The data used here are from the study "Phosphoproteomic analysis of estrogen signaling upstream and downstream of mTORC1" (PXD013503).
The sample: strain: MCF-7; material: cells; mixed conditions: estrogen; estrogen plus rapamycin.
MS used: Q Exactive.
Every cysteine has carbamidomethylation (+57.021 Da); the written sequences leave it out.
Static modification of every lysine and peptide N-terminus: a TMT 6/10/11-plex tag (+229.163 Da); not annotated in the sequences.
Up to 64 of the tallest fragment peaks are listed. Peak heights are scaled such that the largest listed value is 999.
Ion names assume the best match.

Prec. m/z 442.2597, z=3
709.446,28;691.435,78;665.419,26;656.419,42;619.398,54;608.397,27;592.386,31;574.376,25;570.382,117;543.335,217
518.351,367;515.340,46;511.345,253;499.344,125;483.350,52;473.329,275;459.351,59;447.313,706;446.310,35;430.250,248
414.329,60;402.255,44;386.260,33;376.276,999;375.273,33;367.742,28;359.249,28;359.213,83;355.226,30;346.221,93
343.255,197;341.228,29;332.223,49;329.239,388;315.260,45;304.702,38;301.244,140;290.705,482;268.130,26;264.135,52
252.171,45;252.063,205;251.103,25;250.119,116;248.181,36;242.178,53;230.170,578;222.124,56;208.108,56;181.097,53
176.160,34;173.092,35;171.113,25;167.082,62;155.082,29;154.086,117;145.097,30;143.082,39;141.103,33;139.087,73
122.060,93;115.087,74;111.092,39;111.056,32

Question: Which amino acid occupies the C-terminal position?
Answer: Lysine, written K.

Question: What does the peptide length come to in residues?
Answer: 8 residues in total.

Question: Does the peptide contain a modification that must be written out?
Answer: Yes: phosphorylation on S3.

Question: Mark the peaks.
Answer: y1 +K 376.28 | y2 +A 447.31 | y3 +A 518.35 | y4 +T 619.40 | b1 +V 329.24 | y1-NH3 359.25 | b3-H3PO4 511.35 | b4-H3PO4 608.40 | b5-H3PO4 709.45 | a1 301.24 | a2 414.33 | intact tag 230.17

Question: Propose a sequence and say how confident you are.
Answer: VLS(ph)PTAAK
Match confidence: near certain, 99%
Next best: -